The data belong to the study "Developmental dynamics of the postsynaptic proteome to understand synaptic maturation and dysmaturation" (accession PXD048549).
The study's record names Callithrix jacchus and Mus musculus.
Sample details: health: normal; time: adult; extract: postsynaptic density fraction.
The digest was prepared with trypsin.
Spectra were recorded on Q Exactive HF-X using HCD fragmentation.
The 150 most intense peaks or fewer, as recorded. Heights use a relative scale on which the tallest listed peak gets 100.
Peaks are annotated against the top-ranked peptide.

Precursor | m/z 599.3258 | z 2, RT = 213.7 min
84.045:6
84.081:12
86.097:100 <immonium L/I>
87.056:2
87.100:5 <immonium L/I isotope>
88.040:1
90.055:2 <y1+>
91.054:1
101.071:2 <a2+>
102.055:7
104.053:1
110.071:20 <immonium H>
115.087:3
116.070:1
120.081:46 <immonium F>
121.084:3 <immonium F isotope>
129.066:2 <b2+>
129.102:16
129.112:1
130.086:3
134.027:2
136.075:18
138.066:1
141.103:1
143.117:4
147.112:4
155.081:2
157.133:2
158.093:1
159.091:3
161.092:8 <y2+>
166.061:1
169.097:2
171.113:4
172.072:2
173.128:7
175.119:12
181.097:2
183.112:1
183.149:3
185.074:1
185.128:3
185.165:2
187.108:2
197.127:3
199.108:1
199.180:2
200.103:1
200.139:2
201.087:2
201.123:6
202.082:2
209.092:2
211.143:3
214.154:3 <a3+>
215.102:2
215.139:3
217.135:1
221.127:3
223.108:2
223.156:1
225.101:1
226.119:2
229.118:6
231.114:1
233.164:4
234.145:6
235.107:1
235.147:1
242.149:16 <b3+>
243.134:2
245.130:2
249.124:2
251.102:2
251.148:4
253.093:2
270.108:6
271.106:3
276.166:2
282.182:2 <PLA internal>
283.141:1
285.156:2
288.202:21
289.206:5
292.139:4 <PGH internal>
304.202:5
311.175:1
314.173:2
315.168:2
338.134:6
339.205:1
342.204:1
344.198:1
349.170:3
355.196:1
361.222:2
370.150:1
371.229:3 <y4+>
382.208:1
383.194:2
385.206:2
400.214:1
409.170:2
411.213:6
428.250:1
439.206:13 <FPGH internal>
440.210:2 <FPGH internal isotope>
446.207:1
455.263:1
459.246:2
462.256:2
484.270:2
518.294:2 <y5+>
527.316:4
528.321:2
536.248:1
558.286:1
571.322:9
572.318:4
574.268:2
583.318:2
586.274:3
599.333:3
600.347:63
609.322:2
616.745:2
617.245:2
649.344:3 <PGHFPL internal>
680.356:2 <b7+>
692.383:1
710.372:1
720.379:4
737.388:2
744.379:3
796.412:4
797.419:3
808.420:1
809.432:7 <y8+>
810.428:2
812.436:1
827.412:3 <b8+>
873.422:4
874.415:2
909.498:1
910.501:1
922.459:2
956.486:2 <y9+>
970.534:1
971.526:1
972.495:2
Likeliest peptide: AGIFPGHFPLAA
Reliability: long shot